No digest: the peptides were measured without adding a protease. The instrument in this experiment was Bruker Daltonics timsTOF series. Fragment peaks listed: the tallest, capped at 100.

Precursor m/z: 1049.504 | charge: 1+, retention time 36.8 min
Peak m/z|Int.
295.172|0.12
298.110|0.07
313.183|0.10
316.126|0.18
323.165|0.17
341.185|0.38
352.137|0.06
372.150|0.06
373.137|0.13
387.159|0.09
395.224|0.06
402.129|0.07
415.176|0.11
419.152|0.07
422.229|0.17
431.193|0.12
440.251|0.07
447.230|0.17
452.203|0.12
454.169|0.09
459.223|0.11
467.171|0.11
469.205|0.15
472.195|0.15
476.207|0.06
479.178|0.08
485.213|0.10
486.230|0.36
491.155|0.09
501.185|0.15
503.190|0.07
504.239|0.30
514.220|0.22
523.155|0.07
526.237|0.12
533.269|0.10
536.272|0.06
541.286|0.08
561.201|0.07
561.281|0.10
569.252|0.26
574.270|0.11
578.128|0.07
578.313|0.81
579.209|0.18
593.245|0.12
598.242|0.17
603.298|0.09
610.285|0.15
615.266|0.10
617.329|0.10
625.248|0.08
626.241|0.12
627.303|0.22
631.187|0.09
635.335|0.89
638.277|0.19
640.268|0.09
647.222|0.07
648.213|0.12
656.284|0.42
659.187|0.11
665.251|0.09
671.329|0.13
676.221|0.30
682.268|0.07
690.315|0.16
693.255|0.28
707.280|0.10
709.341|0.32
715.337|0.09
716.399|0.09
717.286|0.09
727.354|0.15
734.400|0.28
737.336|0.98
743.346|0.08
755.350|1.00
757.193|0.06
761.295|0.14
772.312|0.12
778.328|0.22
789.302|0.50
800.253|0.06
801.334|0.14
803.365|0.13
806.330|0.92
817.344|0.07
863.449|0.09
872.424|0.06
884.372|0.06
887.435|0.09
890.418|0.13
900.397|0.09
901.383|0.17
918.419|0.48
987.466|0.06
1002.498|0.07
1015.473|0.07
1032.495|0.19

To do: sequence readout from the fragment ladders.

In neutral form, the 1+ precursor at m/z 1049.504 has a mass of 1048.497 Da.

The y ladder begins at 19.018 (water plus a proton) and is read from the C-terminus:
y2 295.172: +276.154 = possibly L/I + Y
y? 578.313: +283.141 = possibly P + W
y? 635.335: +57.022 = G
y? 734.400: +99.065 = V
y? 863.449: +129.049 = E
Last y ion to MH+: 186.05 = possibly A + D, or E + G

b series (read from the N-terminus; start 1.007, a proton):
b? 415.176: +414.169 = an unassigned stretch
b? 472.195: +57.019 = G
b? 569.252: +97.057 = P
b? 656.284: +87.032 = S
b? 755.350: +99.066 = V
b? 918.419: +163.069 = Y
Mass difference, last b ion to MH+ minus H2O: 113.07 = L/I

What the steps support is <gap 186.05>EVGPSVYL; they leave the rest open. I and L are not distinguished.

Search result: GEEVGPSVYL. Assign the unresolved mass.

186.05: GE, 186.064 by calculation
The peptide's calculated mass is 1048.508 Da.

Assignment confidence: near certain, 99%
Interpreted peaks:
  295.172 y2
  578.313 y5
  635.335 y6
  734.400 y7
  863.449 y8
  415.176 b4
  472.195 b5
  569.252 b6
  656.284 b7
  755.350 b8
  918.419 b9
  617.329 y6-H2O
  716.399 y7-H2O
  638.277 b7-H2O
  737.336 b8-H2O
  900.397 b9-H2O
  727.354 a8
  890.418 a9
  1032.495 p-NH3
  341.185 int(VGPS)